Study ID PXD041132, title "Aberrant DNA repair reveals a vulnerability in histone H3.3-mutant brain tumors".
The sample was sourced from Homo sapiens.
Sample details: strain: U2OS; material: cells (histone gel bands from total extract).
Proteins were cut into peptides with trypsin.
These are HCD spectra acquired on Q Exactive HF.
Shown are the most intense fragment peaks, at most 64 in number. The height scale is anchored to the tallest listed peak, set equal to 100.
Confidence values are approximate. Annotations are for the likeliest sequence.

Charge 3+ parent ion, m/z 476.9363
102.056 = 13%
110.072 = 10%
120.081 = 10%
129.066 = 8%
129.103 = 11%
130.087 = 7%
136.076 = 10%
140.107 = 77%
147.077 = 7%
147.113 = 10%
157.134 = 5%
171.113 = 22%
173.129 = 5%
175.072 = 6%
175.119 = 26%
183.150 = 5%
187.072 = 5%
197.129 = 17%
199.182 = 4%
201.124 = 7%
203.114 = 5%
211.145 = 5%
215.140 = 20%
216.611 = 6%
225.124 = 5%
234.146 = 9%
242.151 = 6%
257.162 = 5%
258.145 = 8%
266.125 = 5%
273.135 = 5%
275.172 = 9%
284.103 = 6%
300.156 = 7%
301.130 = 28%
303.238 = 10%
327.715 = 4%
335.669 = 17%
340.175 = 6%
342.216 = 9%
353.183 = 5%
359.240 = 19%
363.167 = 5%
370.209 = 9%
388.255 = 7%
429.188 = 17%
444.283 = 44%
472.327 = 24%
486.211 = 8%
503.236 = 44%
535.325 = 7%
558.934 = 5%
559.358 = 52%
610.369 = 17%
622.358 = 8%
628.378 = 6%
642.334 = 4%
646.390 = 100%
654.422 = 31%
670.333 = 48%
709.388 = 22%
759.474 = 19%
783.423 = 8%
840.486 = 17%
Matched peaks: 175.119 (y1 +R); 359.240 (y2 +K[+56.0262]); 472.327 (y3 +L); 559.358 (y4 +S); 646.390 (y5 +S); 759.474 (y6 +I); 301.130 (b2 +YH); 429.188 (b3 +Q); 486.211 (b4 +G); 670.333 (b5 +K[+56.0262]); 335.669 (b5^2); 783.423 (b6 +I); 342.216 (y2-17); 628.378 (y5-18); 273.135 (a2); 642.334 (a5); 147.077 (SS-28 internal); 173.129 (IS-28 internal); 175.072 (SS internal); 201.124 (IS internal); 242.151 (GK[+56.0262] internal); 266.125 (HQ internal); 370.209 (QGK[+56.0262] internal); 110.072 (imm(H)); 136.076 (imm(Y))
Suggested sequence: YHQGK[+56.0262]ISSLK[+56.0262]R (prob. 90%)
Chemical formula: C64H105N19O18
Theoretical neutral mass: 1427.7885 Da
Explained intensity: 47%
Bonds covered: 9 of 10
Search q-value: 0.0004
Taxon: Homo sapiens
Precursor neutral mass: 1427.787 Da
Stretches of unproven order: Y1-H2